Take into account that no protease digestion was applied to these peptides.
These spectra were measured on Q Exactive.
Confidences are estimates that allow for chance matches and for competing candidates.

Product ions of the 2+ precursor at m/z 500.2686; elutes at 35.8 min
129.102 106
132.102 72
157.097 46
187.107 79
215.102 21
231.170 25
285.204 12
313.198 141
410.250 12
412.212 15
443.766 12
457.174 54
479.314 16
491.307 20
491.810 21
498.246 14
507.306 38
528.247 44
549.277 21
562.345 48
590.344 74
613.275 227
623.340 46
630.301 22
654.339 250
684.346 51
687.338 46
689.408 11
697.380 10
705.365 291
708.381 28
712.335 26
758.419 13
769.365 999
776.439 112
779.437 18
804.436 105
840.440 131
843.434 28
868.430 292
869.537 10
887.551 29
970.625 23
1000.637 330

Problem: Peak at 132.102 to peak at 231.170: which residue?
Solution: Delta = 99.068; match: valine (V) (residue mass 99.068).

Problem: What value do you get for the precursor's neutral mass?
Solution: M = (m/z − 1.00728) × 2 = 998.523 Da.

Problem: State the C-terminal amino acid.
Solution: It is leucine or isoleucine (L/I).

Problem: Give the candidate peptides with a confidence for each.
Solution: GVRPPM[+15.9949]DVL
Estimated probability: 0.99

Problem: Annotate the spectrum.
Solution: a2 at 129.102, y1 at 132.102, b2 at 157.097, int. DV-CO at 187.107, int. DV at 215.102, y2 at 231.170, a3 at 285.204, b3 at 313.198, b4 at 410.250, int. PPM[+15.9949]D at 457.174, int. RPPM[+15.9949] at 498.246, b5 at 507.306, b6-CH4SO at 590.344, y6-CH4SO at 623.340, b6 at 654.339, y6 at 687.338, b7-CH4SO at 705.365, b7 at 769.365, y7-CH4SO at 779.437, b8-CH4SO at 804.436, a8 at 840.440, y7 at 843.434, b8 at 868.430

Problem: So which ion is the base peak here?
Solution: The peak at m/z 769.365 is b7: the first 7 residues (GVRPPMD), charge 1+.

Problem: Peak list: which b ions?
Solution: b2, b3, b4, b5, b6, b7 and b8.

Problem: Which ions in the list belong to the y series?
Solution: y1, y2, y6 and y7.

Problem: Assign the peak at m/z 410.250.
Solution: m/z 410.250 corresponds to b4, i.e. the first 4 residues (GVRP), charge 1+.